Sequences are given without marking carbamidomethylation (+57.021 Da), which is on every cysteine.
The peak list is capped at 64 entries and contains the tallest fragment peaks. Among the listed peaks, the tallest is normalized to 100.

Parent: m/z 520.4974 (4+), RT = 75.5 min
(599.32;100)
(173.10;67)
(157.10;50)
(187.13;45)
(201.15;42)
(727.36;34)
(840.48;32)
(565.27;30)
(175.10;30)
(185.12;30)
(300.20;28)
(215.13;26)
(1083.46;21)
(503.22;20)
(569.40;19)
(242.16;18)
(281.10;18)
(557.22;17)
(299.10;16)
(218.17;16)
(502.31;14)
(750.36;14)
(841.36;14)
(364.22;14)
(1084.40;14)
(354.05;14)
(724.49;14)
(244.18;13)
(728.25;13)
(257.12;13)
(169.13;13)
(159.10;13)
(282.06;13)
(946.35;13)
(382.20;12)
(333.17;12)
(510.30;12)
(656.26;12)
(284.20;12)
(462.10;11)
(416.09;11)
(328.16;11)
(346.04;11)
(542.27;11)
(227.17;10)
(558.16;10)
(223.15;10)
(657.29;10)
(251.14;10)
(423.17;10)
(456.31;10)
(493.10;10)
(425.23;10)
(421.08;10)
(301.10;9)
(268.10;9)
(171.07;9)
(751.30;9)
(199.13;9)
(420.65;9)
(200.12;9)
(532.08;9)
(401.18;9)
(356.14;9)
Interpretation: ALDVSPEHFHAEFHETGR
ID confidence: almost certain
Molecular formula: C92H131N27O29
Theoretical neutral mass: 2077.9606 Da
Error: -0.1 ppm
Bond coverage: 8 of 17
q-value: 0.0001
Species: Escherichia coli
Marked peaks:
m/z 157.10: a2 or y1-H2O
m/z 175.10: y1
m/z 185.12: b2
m/z 215.13: y2-NH3
m/z 300.20: b3 or y5^2
m/z 333.17: y3
m/z 425.23: b8^2
m/z 462.10: y4
m/z 542.27: y9^2
m/z 565.27: b6-H2O
m/z 599.32: y5
m/z 946.35: y8
m/z 1083.46: y9
m/z 1084.40: y9+i

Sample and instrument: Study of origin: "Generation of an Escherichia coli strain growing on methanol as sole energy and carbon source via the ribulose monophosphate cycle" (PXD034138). The origin of the sample is Escherichia coli. Conditions of this sample: material: cells. Cleaved with trypsin. Instrument of acquisition: Orbitrap Fusion Lumos. Fragment tolerance: 0.5 m/z.